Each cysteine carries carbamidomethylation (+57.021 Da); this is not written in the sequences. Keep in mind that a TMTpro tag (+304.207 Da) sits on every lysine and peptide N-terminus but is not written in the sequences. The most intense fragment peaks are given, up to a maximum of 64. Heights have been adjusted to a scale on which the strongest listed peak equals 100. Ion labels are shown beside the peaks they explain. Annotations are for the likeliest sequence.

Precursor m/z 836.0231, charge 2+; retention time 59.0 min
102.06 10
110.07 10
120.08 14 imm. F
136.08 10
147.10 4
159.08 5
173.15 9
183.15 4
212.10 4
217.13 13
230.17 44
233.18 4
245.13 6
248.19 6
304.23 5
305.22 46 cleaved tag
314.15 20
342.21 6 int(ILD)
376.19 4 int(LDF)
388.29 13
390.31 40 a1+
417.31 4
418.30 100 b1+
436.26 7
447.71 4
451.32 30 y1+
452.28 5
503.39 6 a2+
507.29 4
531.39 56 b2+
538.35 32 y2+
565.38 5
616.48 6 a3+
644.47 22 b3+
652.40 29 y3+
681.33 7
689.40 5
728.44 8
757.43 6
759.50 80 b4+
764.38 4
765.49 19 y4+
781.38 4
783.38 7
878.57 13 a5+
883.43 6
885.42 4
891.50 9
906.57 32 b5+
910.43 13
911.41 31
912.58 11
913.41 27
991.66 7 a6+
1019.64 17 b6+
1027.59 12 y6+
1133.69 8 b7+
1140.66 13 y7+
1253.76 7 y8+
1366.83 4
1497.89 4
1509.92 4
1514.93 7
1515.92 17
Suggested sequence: LILDFLNSK - 99%
Chemical formula: C66[13C]14H133N13[15N]4O20; Precursor mass error: +3.1 ppm; Matched intensity: 62%; Backbone bonds with an ion: 8 of 8; Protein match: WD repeat-containing protein 47 (Wdr47, Q8CGF6); Species: Mus musculus; Observed mass: 1670.032 Da; Order taken from the database: none

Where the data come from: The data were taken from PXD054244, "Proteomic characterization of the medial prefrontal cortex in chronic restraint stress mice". Source species: Mus musculus. Sample details: material: medial prefrontal cortex. The proteins were cleaved with trypsin. Instrument = Orbitrap Fusion Lumos.